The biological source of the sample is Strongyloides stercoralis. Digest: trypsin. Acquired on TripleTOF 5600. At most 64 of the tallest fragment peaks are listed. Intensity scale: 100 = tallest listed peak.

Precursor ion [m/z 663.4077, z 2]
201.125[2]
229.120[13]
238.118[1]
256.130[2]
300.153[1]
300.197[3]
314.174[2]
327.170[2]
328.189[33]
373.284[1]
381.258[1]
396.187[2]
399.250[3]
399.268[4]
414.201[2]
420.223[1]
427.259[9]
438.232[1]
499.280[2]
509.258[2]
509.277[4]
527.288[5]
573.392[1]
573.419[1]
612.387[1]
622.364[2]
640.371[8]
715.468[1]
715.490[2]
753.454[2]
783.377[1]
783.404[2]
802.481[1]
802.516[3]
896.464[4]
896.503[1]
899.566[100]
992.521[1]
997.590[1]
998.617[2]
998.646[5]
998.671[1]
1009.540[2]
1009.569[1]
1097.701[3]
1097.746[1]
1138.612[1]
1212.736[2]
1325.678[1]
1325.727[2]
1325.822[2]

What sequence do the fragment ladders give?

With m/z 663.4077 and charge 2+, the precursor has a neutral mass of 1324.801 Da.

y series, C-terminal residue first, counted from water plus a proton (19.018):
y? 373.284: +354.266 = a gap that this step does not resolve
y? 573.392: +200.108 = a gap that could be L/I + S, or T + V
y? 715.468: +142.076 = perhaps A + A
y? 802.516: +87.048 = S
y? 899.566: +97.050 = P
y? 998.617: +99.051 = V
y? 1097.701: +99.084 = V
y? 1212.736: +115.035 = D
Delta (MH+ - last y): 113.07 = L/I

b-ion ladder, read starting at the N-terminus, from a single proton (1.007):
b2 229.120: +228.113 = a gap that could be D + L/I, or E + V, or M + P
b3 328.189: +99.069 = V
b4 427.259: +99.070 = V

So far the sequence reads LDVVPS<142.076><200.108><354.266>, with masses in place of the unread parts. Mass does not tell L from I, so L stands for either.

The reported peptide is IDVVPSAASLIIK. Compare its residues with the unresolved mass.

- AA: calculated 142.074, observed 142.076
- SL: calculated 200.116, observed 200.108
- IIK: calculated 354.263, observed 354.266
Its calculated mass is 1324.797 Da, and the precursor gives 1324.801.

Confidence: 99%
Assignments:
y9: 899.566
b3: 328.189
b2: 229.120
b4: 427.259
int. PSAASL: 527.288
a3: 300.197
y11: 1097.701
y8: 802.516
int. PSAA: 327.170
y10: 998.617
int. PSAAS: 414.201
int. PSA: 256.130
int. DVV: 314.174
y12: 1212.736
prec: 1325.822
a2: 201.125
y7: 715.468
y3: 373.284
y5: 573.392